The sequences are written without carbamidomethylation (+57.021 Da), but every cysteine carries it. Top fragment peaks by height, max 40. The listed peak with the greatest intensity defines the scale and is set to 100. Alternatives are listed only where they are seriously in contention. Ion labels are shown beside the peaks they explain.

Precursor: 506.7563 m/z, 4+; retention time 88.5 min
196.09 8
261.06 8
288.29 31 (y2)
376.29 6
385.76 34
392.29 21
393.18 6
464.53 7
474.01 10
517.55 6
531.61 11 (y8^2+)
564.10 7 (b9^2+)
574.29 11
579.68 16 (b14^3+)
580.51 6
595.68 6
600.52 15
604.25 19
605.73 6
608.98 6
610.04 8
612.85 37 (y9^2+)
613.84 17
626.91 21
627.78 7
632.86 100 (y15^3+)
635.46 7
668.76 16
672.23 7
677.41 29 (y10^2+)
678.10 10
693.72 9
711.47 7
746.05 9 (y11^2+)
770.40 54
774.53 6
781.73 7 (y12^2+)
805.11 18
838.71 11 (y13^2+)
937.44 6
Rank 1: KGYNAHEYYDRLPELR - 0.99
Modified residues: none
Molecular formula: C91H134N26O27
Precursor mass error: +2.4 ppm
Bonds covered: 9 of 15
From protein: Glycogen phosphorylase, brain form (PYGB, Q3B7M9)
Precursor neutral mass: 2022.996 Da

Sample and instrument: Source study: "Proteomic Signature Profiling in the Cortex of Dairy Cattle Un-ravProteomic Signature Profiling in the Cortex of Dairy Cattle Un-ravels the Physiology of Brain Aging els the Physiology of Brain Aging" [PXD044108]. Species: Bos taurus. Recorded for this sample: material: brain cortex; health: healthy; treatment: aged (16-24 years). Enzyme used for proteolysis: trypsin. Run on LTQ Orbitrap, fragmented with CID. The fragment scans are low resolution (about ±0.5 m/z).